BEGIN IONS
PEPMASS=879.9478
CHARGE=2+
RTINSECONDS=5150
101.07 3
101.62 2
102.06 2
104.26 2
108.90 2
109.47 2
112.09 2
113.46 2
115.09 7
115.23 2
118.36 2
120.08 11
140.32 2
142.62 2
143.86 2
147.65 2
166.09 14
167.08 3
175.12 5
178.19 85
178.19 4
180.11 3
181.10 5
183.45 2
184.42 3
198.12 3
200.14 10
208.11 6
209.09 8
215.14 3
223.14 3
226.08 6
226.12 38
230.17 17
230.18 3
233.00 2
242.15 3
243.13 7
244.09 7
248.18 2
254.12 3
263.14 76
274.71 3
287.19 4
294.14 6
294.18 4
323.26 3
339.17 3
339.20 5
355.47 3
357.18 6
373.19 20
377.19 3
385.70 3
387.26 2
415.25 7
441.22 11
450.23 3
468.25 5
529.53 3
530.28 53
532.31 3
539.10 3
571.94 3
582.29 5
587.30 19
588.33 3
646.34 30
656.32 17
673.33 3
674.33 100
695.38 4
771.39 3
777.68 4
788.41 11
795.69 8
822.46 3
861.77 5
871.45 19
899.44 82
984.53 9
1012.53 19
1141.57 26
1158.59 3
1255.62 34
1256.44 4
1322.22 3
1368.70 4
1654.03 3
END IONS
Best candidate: [TMT6plex]-GQDGSPQIENIQPF
Chance of being right: 99%
Monoisotopic mass: 1757.8787 Da | Precursor error: +1.3 ppm | Explained intensity: 70% | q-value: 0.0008 | Protein: Signal transducer and activator of transcription 6 (STAT6, P42226) | Protein positions: 579-592 | Species: Homo sapiens | Order not shown by the fragments: none
Fragment annotation:
ion	m/z
y1	166.09
y2	263.14
b1	287.19
b2	415.25
b3	530.28
b4	587.30
b5	674.33
b6	771.39
b7	899.44
b8	1012.53
b9	1141.57
b10	1255.62
b11	1368.70
y3-H2O	373.19
b5-H2O	656.32
a2	387.26
a5	646.34
a7	871.45
a8	984.53
internal PQ-CO	198.12
internal IE-CO	215.14
internal PQ	226.12
internal QI	242.15
internal IE	243.13
internal QD	244.09
internal IEN-H2O	339.17
internal PQI	339.20
internal IEN	357.18
internal PQIE	468.25
internal PQIEN	582.29
internal PQIENI	695.38
immonium Q	101.07
immonium E	102.06
immonium F	120.08
cleaved tag	230.17

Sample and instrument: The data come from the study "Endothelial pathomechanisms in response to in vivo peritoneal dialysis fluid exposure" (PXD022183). Organism of origin: Homo sapiens. Digestion: trypsin. Note that the data were acquired on Q Exactive with HCD fragmentation.